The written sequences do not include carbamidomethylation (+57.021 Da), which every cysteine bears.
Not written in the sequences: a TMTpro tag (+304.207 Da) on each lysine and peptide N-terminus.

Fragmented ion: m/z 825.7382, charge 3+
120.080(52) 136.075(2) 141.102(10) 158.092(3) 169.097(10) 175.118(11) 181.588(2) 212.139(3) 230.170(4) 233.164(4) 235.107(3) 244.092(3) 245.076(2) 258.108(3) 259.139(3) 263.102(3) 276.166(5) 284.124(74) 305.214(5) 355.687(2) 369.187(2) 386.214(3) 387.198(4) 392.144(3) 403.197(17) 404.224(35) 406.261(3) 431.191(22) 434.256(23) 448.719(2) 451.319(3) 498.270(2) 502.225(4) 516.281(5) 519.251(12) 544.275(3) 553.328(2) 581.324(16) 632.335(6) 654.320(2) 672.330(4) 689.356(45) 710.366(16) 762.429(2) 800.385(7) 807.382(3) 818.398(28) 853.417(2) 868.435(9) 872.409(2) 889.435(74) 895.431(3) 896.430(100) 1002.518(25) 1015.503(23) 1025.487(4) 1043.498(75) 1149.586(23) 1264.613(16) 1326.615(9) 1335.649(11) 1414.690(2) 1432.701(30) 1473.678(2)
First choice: EFEDAFPADFIAEGIDQTR
Conf.: secure, 99%
Modified residues: only the fixed ones | Monoisotopic mass: 2474.1926 Da | Precursor error: +0.1 ppm | Species: Mus musculus | Precursor neutral mass: 2474.193 Da
Peak annotations:
* 120.080 = imm(F)
* 141.102 = internal PA-CO
* 158.092 = y1-NH3
* 169.097 = internal PA
* 175.118 = y1
* 235.107 = internal DF-CO
* 244.092 = internal DQ
* 245.076 = internal ED
* 258.108 = internal AEG
* 259.139 = y2-NH3
* 263.102 = internal DF
* 276.166 = y2
* 284.124 = internal PAD
* 305.214 = whole tag
* 386.214 = y3-H2O
* 387.198 = y3-NH3
* 392.144 = internal FED
* 404.224 = y3
* 406.261 = a1
* 431.191 = internal DAFP
* 434.256 = b1
* 502.225 = y4-NH3
* 519.251 = y4
* 544.275 = internal PADFI
* 553.328 = a2
* 581.324 = b2
* 632.335 = y5
* 672.330 = y6-NH3
* 689.356 = y6
* 710.366 = b3
* 800.385 = y7-H2O
* 807.382 = b4-H2O
* 818.398 = y7
* 868.435 = a5
* 872.409 = y8-NH3
* 889.435 = y8
* 896.430 = b5
* 1002.518 = y9
* 1015.503 = a6
* 1025.487 = b6-H2O
* 1043.498 = b6
* 1149.586 = y10
* 1264.613 = y11
* 1326.615 = b9
* 1335.649 = y12
* 1414.690 = y13-H2O
* 1432.701 = y13
* 1473.678 = b10

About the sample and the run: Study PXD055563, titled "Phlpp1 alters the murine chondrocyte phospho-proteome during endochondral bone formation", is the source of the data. The analysed material came from Mus musculus. Experimental condition: material: chondrocytes; extract: total protein (unenriched); fraction: 03. For digestion, trypsin was used. Spectra were acquired on Orbitrap Fusion Lumos.